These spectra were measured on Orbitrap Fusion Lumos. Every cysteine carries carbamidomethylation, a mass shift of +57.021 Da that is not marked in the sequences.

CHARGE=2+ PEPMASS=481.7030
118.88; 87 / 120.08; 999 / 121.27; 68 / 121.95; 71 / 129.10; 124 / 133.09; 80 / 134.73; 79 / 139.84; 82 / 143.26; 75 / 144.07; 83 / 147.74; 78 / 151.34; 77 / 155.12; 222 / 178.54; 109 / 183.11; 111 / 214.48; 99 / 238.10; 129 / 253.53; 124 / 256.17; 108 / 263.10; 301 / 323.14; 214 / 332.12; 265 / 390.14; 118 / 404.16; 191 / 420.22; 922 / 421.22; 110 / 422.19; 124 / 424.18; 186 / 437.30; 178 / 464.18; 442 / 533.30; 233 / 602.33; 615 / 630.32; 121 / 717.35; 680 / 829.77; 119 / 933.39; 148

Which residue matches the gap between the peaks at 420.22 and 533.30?
Spacing 113.08 -> leucine or isoleucine (L/I), residue mass 113.08.

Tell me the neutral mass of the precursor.
961.391 Da, i.e. (m/z − 1.00728) × 2.

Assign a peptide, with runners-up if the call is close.
FDS[+79.9663]IGSTR
Estimated confidence: high

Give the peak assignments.
immonium F (120.08), b2 (263.10), b3-H3PO4 (332.12), y4 (420.22), y4 M+1 (421.22), y5 (533.30), y6-H3PO4 (602.33), y7-H3PO4 (717.35)

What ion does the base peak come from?
m/z 120.08: immonium F, the immonium ion of phenylalanine.

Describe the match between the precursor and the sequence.
The calculated value is m/z 481.7026, and the resulting error is +0.9 ppm.

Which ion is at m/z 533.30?
Peak m/z 533.30 -> y5: the last 5 residues (IGSTR), charge 1+.

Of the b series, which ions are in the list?
b2.